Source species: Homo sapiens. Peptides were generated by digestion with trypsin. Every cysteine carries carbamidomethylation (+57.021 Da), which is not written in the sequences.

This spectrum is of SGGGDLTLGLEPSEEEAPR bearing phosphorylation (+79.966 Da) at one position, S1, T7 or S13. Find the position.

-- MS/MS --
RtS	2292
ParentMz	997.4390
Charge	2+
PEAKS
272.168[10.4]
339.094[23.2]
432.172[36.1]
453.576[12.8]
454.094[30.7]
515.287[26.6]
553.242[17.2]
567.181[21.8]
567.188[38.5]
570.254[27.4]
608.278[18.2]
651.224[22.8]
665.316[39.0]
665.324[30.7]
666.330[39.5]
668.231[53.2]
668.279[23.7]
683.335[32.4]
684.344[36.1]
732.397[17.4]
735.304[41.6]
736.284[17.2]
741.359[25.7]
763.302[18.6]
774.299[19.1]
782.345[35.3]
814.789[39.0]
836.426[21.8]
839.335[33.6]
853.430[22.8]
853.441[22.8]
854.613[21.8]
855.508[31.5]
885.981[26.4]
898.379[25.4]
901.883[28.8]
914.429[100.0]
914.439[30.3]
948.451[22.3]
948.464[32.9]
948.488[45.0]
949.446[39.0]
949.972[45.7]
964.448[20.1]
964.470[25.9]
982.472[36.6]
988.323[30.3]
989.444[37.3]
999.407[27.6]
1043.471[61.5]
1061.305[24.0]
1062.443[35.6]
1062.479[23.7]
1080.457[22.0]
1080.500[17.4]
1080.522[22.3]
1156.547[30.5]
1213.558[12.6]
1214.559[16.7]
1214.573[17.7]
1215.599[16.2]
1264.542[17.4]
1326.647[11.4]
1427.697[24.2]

The position is S1, as in S[Phospho]GGGDLTLGLEPSEEEAPR. Checked against b5 at 454.094, b6 at 567.181 and y13 at 1427.697: S1 fits, no fit for T7. For b7 at 668.231, y8 at 914.429 and y9 at 1043.471, S1 gives a match and placement on S13 gives none.

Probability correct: 99%
Peaks accounted for: 272.17 (y2) | 454.09 (b5) | 567.18 (b6) | 570.25 (b7-H3PO4) | 668.23 (b7) | 683.34 (b8-H3PO4) | 763.30 (b8-H2O) | 853.44 (b10-H3PO4) | 914.43 (y8) | 948.45 (precursor-H3PO4^2) | 982.47 (b11-H3PO4) | 1043.47 (y9) | 1062.44 (b11-H2O) | 1080.46 (b11) | 1156.55 (y10) | 1213.56 (y11) | 1214.56 (y11+i) | 1264.54 (b13) | 1326.65 (y12) | 1427.70 (y13)